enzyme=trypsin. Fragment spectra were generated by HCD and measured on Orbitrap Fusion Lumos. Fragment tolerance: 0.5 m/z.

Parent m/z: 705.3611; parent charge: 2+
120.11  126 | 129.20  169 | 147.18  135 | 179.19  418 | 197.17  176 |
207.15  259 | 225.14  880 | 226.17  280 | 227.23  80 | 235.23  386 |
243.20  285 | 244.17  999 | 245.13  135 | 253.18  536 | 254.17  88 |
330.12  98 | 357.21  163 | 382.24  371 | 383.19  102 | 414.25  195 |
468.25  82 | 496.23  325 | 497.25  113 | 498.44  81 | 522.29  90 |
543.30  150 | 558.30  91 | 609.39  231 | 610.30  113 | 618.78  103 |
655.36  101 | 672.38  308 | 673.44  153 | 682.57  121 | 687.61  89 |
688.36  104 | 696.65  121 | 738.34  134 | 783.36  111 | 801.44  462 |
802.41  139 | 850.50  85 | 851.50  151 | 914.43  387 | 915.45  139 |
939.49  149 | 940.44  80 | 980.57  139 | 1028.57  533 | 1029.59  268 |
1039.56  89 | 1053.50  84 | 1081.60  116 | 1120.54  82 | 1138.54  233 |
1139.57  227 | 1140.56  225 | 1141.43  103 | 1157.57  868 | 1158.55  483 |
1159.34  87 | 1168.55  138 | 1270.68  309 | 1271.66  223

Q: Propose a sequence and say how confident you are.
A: (ac)-PLENLEEEGLPK [0.99]

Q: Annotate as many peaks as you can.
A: y1-18 = 129.20; y1 = 147.18; a2 = 225.14; b2-18 = 235.23; y2 = 244.17; b2 = 253.18; y3 = 357.21; b3 = 382.24; b3 M+1 = 383.19; y4 = 414.25; a4 = 468.25; b4 = 496.23; b4 M+1 = 497.25; y5 = 543.30; b5 = 609.39; b5 M+1 = 610.30; y6-17 = 655.36; y6 = 672.38; y6 M+1 = 673.44; precursor-18^2 = 696.65; b6 = 738.34; y7 = 801.44; y7 M+1 = 802.41; b7-17 = 850.50; y8 = 914.43; y8 M+1 = 915.45; y9 = 1028.57; y9 M+1 = 1029.59; b9 = 1053.50; a10 = 1138.54; y10 = 1157.57; y10 M+1 = 1158.55; y11 = 1270.68; y11 M+1 = 1271.66

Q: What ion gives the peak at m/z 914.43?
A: Identity of m/z 914.43: y8 - the last 8 residues (LEEEGLPK), charge 1+.

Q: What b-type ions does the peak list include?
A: b2, b3, b4, b5, b6 and b9.

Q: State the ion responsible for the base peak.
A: The m/z 244.17 peak is y2, meaning the last 2 residues (PK), charge 1+.